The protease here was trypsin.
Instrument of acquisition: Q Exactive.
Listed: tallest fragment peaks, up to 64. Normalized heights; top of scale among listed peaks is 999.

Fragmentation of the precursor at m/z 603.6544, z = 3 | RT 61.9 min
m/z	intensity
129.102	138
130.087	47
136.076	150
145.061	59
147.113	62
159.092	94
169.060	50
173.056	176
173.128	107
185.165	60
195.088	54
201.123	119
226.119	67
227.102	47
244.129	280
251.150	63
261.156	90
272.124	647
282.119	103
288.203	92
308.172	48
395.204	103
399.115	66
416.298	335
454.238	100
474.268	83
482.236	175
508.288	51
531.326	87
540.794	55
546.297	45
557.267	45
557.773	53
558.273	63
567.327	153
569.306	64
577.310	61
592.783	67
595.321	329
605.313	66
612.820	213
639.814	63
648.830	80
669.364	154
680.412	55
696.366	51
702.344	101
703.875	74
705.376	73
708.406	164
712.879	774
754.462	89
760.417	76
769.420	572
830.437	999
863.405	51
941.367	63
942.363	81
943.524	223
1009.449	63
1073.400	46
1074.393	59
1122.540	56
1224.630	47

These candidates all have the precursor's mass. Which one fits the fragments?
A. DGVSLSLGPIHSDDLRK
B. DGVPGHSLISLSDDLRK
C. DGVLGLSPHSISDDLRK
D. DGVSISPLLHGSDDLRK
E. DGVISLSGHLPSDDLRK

The peptide is DGVISLSGHLPSDDLRK (E).

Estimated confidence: confident
Ion assignments:
ion	m/z
y1-H2O	129.102
y1-NH3	130.087
a2	145.061
y1	147.113
b2	173.056
IS-CO internal	173.128
GH internal	195.088
IS internal	201.123
a3	244.129
HL internal	251.150
b3	272.124
SGH internal	282.119
GHL internal	308.172
LSGH internal	395.204
y3	416.298
y4	531.326
y9++	540.794
y10++	569.306
y11++	612.820
b13++	639.814
y12++	669.364
y13-H2O++	703.875
y13++	712.879
y14-H2O++	760.417
y14++	769.420
y7	830.437
y8	943.524
y11	1224.630